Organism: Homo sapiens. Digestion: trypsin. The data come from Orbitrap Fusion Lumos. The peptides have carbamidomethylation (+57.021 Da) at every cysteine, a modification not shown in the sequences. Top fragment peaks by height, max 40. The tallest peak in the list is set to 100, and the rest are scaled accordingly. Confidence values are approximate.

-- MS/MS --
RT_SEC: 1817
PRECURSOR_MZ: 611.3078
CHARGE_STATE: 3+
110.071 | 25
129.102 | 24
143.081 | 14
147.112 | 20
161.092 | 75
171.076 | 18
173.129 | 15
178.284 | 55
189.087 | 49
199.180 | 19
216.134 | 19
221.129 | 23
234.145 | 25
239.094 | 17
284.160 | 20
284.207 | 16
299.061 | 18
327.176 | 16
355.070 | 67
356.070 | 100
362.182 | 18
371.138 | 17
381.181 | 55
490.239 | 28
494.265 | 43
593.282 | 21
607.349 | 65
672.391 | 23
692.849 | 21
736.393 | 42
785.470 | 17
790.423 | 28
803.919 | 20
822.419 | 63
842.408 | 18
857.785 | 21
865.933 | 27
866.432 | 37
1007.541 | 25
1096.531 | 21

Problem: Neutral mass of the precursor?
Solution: 1830.902 Da, i.e. (m/z − 1.00728) × 3.

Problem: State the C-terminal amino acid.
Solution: K, lysine.

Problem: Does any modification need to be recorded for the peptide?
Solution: Yes, the peptide has oxidation on M14.

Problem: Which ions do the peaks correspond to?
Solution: 147.11 y1 +K, 234.15 y2 +S, 381.18 y3 +M[+15.9949], 494.27 y4 +I, 607.35 y5 +L, 736.39 y6 +E, 1007.54 y9 +SAL, 822.42 y14^2, 865.93 y15^2 +S, 189.09 b2 +TS, 1096.53 b10, 129.10 y1-H2O, 216.13 y2-H2O, 672.39 y6-CH4SO, 692.85 y12-NH3^2, 790.42 y14-CH4SO^2, 171.08 b2-H2O, 284.16 b3-H2O, 161.09 a2, 110.07 immonium H, 866.43 y15^2 iso1

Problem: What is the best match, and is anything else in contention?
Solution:
* TSLEEHQSALELIM[+15.9949]SK, confident